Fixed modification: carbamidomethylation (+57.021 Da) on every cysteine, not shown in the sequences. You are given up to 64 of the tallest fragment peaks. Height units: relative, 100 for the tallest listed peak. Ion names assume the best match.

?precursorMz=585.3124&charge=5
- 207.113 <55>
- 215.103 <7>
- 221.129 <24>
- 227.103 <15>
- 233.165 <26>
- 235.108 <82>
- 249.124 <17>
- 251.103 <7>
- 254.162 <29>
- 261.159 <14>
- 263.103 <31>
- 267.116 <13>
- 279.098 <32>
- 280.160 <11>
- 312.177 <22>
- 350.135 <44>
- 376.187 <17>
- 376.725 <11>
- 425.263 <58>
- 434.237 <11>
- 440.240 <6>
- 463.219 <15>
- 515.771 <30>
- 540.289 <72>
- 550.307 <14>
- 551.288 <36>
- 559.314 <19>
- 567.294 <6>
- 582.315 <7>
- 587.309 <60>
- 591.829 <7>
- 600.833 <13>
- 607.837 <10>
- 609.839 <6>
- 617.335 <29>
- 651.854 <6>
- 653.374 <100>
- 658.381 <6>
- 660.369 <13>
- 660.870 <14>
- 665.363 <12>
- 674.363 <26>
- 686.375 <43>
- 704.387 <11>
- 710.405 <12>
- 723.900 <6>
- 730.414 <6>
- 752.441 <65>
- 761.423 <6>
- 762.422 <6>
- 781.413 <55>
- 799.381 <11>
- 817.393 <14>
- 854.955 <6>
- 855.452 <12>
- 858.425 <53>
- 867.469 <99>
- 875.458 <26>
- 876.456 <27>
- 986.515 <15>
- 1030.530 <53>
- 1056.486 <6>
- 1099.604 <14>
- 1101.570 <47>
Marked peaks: 207.113 = int(AY-CO); 215.103 = int(VD); 221.129 = int(TF-CO); 233.165 = int(FL-CO); 235.108 = int(AY); 249.124 = int(TF); 251.103 = int(YD-CO); 254.162 = b2; 261.159 = int(FL); 263.103 = int(DF); 279.098 = int(YD); 312.177 = y2; 350.135 = int(AYD); 376.187 = int(DFL); 376.725 = y6++; 425.263 = y3; 434.237 = y7++; 440.240 = b3; 463.219 = int(TFVD); 515.771 = y8++; 540.289 = y4; 550.307 = b9++; 551.288 = y9++; 559.314 = a4; 587.309 = b4; 591.829 = b10-H2O++; 600.833 = b10++; 607.837 = y10++; 653.374 = y5; 658.381 = a5; 665.363 = b11-H2O++; 674.363 = b11++; 686.375 = b5; 723.900 = b12++; 752.441 = y6; 781.413 = b13++; 854.955 = b14++; 855.452 = b14++ M+1; 858.425 = b7; 867.469 = y7; 986.515 = b8; 1030.530 = y8; 1099.604 = b9; 1101.570 = y9
Possible sequences: {"RPWFVGDKITFVDFLAYDVLDLHR": "99%"}
Modified residues: none; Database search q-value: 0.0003; From protein: Glutathione S-transferase Mu 4 (GSTM4, Q03013); Location: 145-168; Protein's organism: Homo sapiens; Measured neutral mass: 2921.526 Da; Order not shown by the fragments: R1-P2, G6-D7, H23-R24

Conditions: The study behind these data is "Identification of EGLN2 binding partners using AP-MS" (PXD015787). Organism: Homo sapiens. GST pull-down from cell lysates; proteins reduced, alkylated and trypsin-digested overnight; peptides desalted and analysed by nanoLC-MS/MS on Easy nLC 1000 coupled to Q Exactive HF. Recorded for this sample: material: cell lysate GST pull-down; extract: GST affinity purification, tryptic peptides. Protein cleavage by trypsin. The technique used to fragment the peptides was HCD.